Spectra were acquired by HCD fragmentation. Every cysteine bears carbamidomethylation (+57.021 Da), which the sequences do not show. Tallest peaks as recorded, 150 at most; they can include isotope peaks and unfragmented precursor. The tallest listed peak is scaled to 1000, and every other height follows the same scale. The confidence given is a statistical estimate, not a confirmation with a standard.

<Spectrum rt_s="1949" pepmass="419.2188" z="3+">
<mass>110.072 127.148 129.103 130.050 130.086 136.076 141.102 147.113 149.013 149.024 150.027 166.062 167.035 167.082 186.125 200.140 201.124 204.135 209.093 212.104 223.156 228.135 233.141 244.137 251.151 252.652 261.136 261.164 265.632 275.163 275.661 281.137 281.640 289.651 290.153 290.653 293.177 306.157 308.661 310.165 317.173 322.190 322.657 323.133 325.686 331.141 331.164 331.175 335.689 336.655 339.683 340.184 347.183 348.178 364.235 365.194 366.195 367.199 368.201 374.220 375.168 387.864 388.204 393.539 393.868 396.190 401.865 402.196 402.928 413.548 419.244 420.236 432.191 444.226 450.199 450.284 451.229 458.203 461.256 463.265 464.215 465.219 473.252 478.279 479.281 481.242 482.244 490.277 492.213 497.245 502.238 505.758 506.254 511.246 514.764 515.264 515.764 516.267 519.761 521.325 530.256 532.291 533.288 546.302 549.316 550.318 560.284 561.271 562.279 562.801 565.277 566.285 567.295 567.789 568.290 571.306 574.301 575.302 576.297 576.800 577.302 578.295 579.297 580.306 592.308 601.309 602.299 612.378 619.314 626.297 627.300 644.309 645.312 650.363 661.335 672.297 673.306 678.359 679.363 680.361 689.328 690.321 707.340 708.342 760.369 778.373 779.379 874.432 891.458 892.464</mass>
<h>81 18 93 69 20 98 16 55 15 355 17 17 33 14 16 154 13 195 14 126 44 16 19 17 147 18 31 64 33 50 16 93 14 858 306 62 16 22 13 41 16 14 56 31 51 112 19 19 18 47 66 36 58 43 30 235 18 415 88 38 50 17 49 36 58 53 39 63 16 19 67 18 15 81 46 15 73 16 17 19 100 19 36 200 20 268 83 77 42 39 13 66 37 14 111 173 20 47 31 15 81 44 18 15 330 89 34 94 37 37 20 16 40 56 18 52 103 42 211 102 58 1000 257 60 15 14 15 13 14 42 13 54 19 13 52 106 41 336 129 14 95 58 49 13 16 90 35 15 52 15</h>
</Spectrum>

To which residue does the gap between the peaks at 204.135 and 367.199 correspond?
Gap of 163.064 observed, consistent with residue mass 163.063 for tyrosine (Y).

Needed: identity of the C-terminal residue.
K, that is, lysine.

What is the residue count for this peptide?
11 residues.

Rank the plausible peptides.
{"NIHIAEPNYGK": 0.99}

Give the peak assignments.
m/z 110.072: H immonium
m/z 129.103: y1-H2O
m/z 130.086: y1-NH3
m/z 136.076: Y immonium
m/z 147.113: y1
m/z 186.125: y2-H2O
m/z 200.140: a2
m/z 204.135: y2
m/z 212.104: int PN
m/z 223.156: int IH-CO
m/z 228.135: b2
m/z 251.151: int IH
m/z 275.163: b5++
m/z 275.661: b5++ 13C
m/z 281.137: y5-NH3++
m/z 281.640: y5-NH3++ 13C
m/z 289.651: y5++
m/z 290.153: y5++ 13C
m/z 290.653: y5++ 13C2
m/z 322.190: int HIA
m/z 339.683: b6++
m/z 340.184: b6++ 13C
m/z 347.183: b3-H2O
m/z 364.235: int IHI
m/z 365.194: b3
m/z 366.195: b3 13C
m/z 367.199: y3
m/z 368.201: y3 13C
m/z 375.168: int PNY
m/z 413.548: precursor-NH3+++
m/z 432.191: int PNYG
m/z 450.284: a4
m/z 451.229: int HIAE
m/z 461.256: b4-NH3
m/z 464.215: y4-NH3
m/z 465.219: y4-NH3 13C
m/z 478.279: b4
m/z 479.281: b4 13C
m/z 481.242: y4
m/z 482.244: y4 13C
m/z 505.758: y9-H2O++
m/z 506.254: y9-NH3++
m/z 514.764: y9++
m/z 532.291: b5-NH3
m/z 549.316: b5
m/z 550.318: b5 13C
m/z 561.271: y5-NH3
m/z 562.279: y5-NH3 13C
m/z 571.306: y10++
m/z 578.295: y5
m/z 579.297: y5 13C
m/z 580.306: y5 13C2
m/z 650.363: a6
m/z 661.335: b6-NH3
m/z 678.359: b6
m/z 679.363: b6 13C
m/z 680.361: b6 13C2
m/z 689.328: y6-H2O
m/z 707.340: y6
m/z 708.342: y6 13C
m/z 760.369: y7-H2O
m/z 778.373: y7
m/z 779.379: y7 13C
m/z 874.432: y8-NH3
m/z 891.458: y8
m/z 892.464: y8 13C

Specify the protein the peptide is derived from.
Ribonucleoside-diphosphate reductase large subunit (RRM1, P23921), residues 709 to 719.

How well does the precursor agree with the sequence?
Error -0.9 ppm vs. calculated m/z 419.2192.